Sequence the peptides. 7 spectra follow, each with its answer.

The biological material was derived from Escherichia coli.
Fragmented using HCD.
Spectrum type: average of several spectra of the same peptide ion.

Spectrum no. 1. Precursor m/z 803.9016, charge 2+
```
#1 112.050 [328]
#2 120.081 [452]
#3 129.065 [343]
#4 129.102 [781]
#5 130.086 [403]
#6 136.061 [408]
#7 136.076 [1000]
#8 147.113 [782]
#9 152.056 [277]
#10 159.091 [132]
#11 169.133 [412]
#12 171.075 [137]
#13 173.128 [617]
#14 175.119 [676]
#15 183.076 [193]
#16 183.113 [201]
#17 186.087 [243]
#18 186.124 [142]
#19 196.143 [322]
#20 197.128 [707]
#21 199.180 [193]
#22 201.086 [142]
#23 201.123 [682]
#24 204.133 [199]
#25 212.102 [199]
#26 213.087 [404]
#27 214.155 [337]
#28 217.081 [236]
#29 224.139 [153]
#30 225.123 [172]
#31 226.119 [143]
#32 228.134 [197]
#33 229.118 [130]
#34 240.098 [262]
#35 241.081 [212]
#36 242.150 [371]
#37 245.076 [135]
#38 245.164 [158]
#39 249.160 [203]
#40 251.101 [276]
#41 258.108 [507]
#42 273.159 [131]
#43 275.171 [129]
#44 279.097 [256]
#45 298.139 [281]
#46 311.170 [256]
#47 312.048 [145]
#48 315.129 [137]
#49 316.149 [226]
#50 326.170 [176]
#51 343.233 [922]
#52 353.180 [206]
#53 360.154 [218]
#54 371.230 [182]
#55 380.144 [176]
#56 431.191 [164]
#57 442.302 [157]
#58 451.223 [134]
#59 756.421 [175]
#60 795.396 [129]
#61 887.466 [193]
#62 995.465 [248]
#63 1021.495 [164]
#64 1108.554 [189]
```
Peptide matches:
- QLEQLAEQYDELK (confidence 90%)
Taxon: Escherichia coli
Peak identities: 129.102 is y1-H2O, 130.086 is y1-NH3, 136.076 is imm(Y), 147.113 is y1, 214.155 is a2, 224.139 is b2-H2O, 225.123 is b2-NH3, 242.150 is b2, 353.180 is b3-H2O, 371.230 is y3-H2O, 795.396 is y6, 995.465 is y8, 1108.554 is y9

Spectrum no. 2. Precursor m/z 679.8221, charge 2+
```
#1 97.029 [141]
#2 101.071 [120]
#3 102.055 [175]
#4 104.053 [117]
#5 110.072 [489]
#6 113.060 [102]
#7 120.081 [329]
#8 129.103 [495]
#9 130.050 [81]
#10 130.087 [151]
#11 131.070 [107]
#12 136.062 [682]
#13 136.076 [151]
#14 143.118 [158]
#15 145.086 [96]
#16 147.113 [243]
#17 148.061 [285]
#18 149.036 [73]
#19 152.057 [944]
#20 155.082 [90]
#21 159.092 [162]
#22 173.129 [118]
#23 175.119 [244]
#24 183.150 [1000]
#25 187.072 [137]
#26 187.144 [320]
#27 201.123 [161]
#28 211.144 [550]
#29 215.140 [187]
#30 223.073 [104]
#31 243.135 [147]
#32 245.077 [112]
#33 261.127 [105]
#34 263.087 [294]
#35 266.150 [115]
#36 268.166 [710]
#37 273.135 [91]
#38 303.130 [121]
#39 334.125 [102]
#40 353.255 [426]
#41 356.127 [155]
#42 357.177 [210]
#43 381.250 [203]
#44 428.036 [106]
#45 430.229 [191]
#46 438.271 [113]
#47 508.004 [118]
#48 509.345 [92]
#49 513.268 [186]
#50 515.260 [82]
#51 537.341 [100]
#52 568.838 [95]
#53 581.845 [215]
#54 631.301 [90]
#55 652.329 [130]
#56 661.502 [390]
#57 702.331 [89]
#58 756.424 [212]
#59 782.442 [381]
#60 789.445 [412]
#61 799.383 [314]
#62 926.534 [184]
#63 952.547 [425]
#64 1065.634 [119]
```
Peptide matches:
- PLGIGVLT(+79.97)T(+79.97)AEK (confidence 99%)
Taxon: Escherichia coli
Peak identities: 102.055 is imm(E), 129.103 is y1-H2O, 130.087 is y1-NH3, 147.113 is y1, 183.150 is a2, 211.144 is b2, 268.166 is b3, 353.255 is a4, 381.250 is b4, 430.229 is y4-H3PO4, 438.271 is b5, 509.345 is a6, 537.341 is b6, 631.301 is y11^2

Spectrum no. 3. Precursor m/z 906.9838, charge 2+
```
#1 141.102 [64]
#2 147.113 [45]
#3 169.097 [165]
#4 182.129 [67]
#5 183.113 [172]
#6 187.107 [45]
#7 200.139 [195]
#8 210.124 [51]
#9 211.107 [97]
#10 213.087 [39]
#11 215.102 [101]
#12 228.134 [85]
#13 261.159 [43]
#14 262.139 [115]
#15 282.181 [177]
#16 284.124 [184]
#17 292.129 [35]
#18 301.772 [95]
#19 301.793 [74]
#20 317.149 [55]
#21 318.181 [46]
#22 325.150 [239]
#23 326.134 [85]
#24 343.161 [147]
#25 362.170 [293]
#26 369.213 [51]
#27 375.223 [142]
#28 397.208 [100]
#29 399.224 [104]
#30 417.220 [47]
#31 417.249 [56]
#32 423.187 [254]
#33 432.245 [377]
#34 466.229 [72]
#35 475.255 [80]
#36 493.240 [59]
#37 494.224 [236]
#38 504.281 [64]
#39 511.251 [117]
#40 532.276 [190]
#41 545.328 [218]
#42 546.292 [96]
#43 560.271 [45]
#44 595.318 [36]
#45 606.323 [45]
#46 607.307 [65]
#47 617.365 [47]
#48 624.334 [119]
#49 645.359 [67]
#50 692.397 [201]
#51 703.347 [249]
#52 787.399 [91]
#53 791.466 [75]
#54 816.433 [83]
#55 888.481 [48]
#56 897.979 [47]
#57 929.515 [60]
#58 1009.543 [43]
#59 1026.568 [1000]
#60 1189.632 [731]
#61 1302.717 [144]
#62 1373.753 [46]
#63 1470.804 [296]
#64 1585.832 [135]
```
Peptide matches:
- QVDPAIYPLIGTQGQGR (confidence 99%)
Taxon: Escherichia coli
Peak identities: 141.102 is internal PA-CO, 169.097 is internal PA, 187.107 is internal VD-CO, 200.139 is a2, 210.124 is b2-H2O, 211.107 is b2-NH3, 213.087 is internal DP, 215.102 is internal VD, 228.134 is b2, 282.181 is internal PAI, 284.124 is internal DPA, 325.150 is b3-H2O, 326.134 is b3-NH3, 343.161 is b3, 397.208 is internal DPAI, 417.220 is y4, 423.187 is b4-NH3, 493.240 is b5-H2O, 494.224 is b5-NH3, 511.251 is b5, 595.318 is y11^2, 606.323 is b6-H2O, 607.307 is b6-NH3, 624.334 is b6, 703.347 is y7, 787.399 is b7, 816.433 is y8, 897.979 is parent-H2O^2, 929.515 is y9, 1009.543 is y10-NH3, 1026.568 is y10, 1189.632 is y11, 1302.717 is y12, 1373.753 is y13, 1470.804 is y14, 1585.832 is y15

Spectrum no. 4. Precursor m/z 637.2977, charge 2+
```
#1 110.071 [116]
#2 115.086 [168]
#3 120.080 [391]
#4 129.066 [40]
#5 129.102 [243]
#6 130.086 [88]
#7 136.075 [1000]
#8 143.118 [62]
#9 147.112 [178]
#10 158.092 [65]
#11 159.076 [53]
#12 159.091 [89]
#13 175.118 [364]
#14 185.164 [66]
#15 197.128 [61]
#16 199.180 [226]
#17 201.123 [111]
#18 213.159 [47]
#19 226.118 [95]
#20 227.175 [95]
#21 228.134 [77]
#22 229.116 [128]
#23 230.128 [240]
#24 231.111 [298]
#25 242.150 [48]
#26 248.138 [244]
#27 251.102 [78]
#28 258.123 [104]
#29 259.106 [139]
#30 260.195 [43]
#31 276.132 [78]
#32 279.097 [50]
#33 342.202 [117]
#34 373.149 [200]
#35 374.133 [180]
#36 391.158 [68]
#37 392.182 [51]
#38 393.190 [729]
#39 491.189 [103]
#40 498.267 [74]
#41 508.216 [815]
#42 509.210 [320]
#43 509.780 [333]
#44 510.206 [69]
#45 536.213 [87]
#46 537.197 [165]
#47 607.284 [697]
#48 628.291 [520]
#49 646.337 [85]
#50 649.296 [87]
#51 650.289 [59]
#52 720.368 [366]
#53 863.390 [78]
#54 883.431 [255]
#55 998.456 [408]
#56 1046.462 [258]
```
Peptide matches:
- QFDYLVN(+0.98)SMR (confidence 99%)
Taxon: Escherichia coli
Peak identities: 120.080 is imm(F), 136.075 is imm(Y), 158.092 is y1-NH3, 175.118 is y1, 185.164 is internal LV-CO, 213.159 is internal LV, 248.138 is a2, 251.102 is internal DY-CO, 258.123 is b2-H2O, 259.106 is b2-NH3, 276.132 is b2, 279.097 is internal DY, 373.149 is b3-H2O, 374.133 is b3-NH3, 391.158 is b3, 392.182 is internal DYL, 393.190 is y3, 491.189 is y4-NH3, 508.216 is y4, 536.213 is b4-H2O, 537.197 is b4-NH3, 607.284 is y5, 628.291 is parent-H2O^2, 649.296 is b5-H2O, 650.289 is b5-H2O isotope, 720.368 is y6, 863.390 is b7-H2O, 883.431 is y7, 998.456 is y8

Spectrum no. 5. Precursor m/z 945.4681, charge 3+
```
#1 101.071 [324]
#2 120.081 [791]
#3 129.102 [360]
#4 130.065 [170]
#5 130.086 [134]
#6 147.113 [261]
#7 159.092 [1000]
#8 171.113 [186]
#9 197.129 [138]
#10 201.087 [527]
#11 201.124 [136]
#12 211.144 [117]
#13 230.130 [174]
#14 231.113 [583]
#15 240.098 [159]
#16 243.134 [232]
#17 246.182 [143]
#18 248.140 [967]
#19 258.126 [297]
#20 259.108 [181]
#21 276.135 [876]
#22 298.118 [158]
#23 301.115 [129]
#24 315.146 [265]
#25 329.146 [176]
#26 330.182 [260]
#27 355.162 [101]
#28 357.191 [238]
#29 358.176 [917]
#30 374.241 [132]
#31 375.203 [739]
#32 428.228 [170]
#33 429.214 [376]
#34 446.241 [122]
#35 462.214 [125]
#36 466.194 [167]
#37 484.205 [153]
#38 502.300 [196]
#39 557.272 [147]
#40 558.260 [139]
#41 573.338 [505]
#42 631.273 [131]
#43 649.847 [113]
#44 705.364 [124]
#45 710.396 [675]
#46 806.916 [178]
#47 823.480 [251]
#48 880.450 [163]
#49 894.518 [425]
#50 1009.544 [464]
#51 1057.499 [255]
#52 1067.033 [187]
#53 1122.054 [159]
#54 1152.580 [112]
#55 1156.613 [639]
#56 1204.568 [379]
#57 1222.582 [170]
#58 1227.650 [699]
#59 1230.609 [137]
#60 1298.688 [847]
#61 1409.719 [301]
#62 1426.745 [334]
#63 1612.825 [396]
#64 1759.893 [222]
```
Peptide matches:
- QFVAEQGDSLFWQAAFDALHAQQVK (confidence 99%)
Taxon: Escherichia coli
Peak identities: 101.071 is a1, 120.081 is imm(F), 129.102 is y1-H2O, 130.086 is y1-NH3, 147.113 is y1, 159.092 is imm(W), 171.113 is internal VA, 201.087 is internal AE, 201.124 is internal SL, 246.182 is y2, 248.140 is a2, 258.126 is b2-H2O, 259.108 is b2-NH3, 276.135 is b2, 301.115 is internal QGD, 315.146 is internal WQ, 329.146 is internal AEQ, 357.191 is b3-H2O, 358.176 is b3-NH3, 374.241 is y3, 375.203 is b3, 428.228 is b4-H2O, 429.214 is b4-NH3, 446.241 is b4, 462.214 is internal FWQ, 502.300 is y4, 557.272 is b5-H2O, 558.260 is b5-NH3, 573.338 is y5, 649.847 is y12^2, 705.364 is y13-NH3^2, 710.396 is y6, 806.916 is y14^2, 823.480 is y7, 880.450 is y15^2, 894.518 is y8, 1009.544 is y9, 1057.499 is b10-H2O, 1122.054 is y20-NH3^2, 1156.613 is y10, 1204.568 is b11-H2O, 1222.582 is b11, 1227.650 is y11, 1230.609 is y22^2, 1298.688 is y12, 1409.719 is y13-NH3, 1426.745 is y13, 1612.825 is y14, 1759.893 is y15

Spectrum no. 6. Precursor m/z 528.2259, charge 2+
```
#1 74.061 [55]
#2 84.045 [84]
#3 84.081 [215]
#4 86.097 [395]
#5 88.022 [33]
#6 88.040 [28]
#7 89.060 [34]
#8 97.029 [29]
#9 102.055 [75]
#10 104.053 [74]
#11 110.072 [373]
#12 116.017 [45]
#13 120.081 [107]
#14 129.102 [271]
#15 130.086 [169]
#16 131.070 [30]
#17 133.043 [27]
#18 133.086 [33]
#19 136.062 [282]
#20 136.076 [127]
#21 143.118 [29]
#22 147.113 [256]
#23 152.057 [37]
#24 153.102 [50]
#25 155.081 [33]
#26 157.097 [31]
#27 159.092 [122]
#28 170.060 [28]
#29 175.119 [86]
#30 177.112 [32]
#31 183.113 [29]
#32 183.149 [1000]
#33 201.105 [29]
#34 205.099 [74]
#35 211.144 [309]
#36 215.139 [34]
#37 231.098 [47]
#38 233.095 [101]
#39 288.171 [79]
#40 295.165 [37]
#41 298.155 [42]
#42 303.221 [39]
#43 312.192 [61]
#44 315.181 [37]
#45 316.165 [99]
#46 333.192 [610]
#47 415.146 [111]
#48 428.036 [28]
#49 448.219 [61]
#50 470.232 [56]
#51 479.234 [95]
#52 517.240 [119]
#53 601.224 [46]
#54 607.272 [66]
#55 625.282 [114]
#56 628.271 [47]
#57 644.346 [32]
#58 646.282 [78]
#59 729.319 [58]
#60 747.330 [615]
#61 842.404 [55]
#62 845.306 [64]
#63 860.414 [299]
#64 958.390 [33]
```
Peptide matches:
- PLTES(+79.97)DWK (confidence 95%)
Taxon: Escherichia coli
Peak identities: 74.061 is imm(T), 84.045 is imm(E-H2O), 84.081 is imm(K-NH3), 86.097 is imm(L/I), 88.040 is imm(D), 102.055 is imm(E), 129.102 is y1-H2O, 130.086 is y1-NH3, 147.113 is y1, 159.092 is imm(W), 183.149 is a2, 211.144 is b2, 215.139 is internal LT, 231.098 is internal TE, 312.192 is b3, 315.181 is y2-H2O, 316.165 is y2-NH3, 333.192 is y2, 448.219 is y3, 479.234 is parent-H3PO4^2, 517.240 is y4-H3PO4, 625.282 is b6-H3PO4, 646.282 is y5-H3PO4, 747.330 is y6-H3PO4, 845.306 is y6, 860.414 is y7-H3PO4, 958.390 is y7

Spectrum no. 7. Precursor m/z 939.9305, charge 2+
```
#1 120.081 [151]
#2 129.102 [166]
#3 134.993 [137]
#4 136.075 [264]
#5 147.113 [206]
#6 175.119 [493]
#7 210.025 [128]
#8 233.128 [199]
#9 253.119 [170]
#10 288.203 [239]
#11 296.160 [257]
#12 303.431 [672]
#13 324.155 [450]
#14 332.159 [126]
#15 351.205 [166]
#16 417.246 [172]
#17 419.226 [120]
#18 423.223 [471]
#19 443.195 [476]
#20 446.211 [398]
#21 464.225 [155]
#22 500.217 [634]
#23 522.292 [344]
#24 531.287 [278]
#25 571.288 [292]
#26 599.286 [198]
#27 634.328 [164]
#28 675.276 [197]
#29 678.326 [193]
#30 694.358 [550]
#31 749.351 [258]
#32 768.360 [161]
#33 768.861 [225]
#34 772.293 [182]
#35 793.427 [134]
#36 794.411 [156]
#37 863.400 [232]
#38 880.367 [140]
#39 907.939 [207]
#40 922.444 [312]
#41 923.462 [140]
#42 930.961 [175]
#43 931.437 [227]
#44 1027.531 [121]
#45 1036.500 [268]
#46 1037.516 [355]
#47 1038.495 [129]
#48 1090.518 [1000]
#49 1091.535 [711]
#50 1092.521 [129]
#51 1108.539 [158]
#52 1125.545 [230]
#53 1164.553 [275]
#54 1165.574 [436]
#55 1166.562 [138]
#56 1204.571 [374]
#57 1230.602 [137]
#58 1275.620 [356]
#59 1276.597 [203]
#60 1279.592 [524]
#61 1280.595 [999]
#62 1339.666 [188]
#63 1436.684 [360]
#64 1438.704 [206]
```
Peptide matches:
- Q(-17.03)IAM(+15.99)GVDGAN(+0.98)EVYNEIR (confidence 98%)
Taxon: Escherichia coli
Peak identities: 136.075 is imm(Y), 175.119 is y1, 288.203 is y2, 296.160 is b3, 332.159 is internal IAM(+15.99), 417.246 is y3, 443.195 is b4, 500.217 is b5, 531.287 is y4, 571.288 is a6, 599.286 is b6, 694.358 is y5, 793.427 is y6, 907.939 is parent-CH4SO^2, 922.444 is y7, 923.462 is y7 isotope, 931.437 is parent-NH3^2, 1037.516 is y8, 1090.518 is y9-H2O, 1091.535 is y9-NH3, 1092.521 is y9-NH3 isotope, 1108.539 is y9, 1165.574 is y10, 1166.562 is y10 isotope, 1280.595 is y11, 1436.684 is y13